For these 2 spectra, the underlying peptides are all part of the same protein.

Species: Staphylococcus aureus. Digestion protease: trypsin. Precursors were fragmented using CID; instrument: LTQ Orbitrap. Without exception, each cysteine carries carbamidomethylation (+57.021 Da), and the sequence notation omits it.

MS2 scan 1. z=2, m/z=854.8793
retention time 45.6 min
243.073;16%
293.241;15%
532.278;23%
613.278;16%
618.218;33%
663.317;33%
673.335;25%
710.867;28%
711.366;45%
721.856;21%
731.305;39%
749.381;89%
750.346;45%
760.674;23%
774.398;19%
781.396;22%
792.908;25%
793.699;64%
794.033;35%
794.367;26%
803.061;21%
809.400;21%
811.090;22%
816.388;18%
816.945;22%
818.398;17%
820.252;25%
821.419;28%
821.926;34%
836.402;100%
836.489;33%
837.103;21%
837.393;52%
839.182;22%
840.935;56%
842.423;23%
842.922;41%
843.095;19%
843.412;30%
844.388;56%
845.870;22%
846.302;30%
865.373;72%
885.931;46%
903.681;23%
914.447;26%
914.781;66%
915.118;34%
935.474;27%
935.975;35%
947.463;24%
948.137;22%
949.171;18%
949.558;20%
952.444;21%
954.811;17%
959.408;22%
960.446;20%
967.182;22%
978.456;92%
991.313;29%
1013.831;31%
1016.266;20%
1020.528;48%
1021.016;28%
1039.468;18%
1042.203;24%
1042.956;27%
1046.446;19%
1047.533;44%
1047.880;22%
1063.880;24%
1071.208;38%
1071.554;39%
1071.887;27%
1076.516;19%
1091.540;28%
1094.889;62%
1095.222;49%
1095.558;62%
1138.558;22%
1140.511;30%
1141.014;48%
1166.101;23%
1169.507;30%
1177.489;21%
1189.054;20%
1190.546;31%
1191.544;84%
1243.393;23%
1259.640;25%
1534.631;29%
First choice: DMQDQLLDSMDLER [99%]
Annotated peaks:
532.278	y4
618.218	b5
663.317	y5
731.305	b6
750.346	y6
816.388	a7
844.388	b7
845.870	precursor-H2O^2+
865.373	y7
959.408	b8
960.446	y8-H2O
978.456	y8
1046.446	b9
1091.540	y9
1177.489	b10
1534.631	b13

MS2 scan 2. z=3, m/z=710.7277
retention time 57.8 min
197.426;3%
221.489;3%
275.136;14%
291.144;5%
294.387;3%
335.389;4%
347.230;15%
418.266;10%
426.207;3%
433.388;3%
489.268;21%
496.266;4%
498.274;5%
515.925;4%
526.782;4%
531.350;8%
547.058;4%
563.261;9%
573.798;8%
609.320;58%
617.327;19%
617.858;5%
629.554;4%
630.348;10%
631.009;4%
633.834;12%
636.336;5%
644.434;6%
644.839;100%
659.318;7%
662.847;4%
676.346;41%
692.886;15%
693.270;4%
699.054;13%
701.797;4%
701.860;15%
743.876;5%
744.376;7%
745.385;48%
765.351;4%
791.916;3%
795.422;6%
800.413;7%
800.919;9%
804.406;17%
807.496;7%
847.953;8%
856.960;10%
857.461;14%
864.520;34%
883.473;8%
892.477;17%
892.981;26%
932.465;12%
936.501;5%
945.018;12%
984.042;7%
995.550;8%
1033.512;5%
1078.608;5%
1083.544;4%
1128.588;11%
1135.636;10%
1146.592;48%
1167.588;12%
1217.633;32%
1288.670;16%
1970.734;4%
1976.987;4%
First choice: QLPVDELTVGDVGYIIASIK [99%]
Annotated peaks:
347.230	y3
418.266	y4
531.350	y5
617.858	y12^2+
630.348	y18^3+
644.434	y6
795.422	b7
807.496	y7
864.520	y8
936.501	y18-NH3^2+
945.018	y18^2+
1078.608	y10
1135.636	y11
1167.588	b11

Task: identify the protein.
Elongation factor 4 (lepA, P65271).

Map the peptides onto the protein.
DMQDQLLDSMDLER (44-57), QLPVDELTVGDVGYIIASIK (253-272).

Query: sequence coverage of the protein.
34 of 607 residues covered (6%).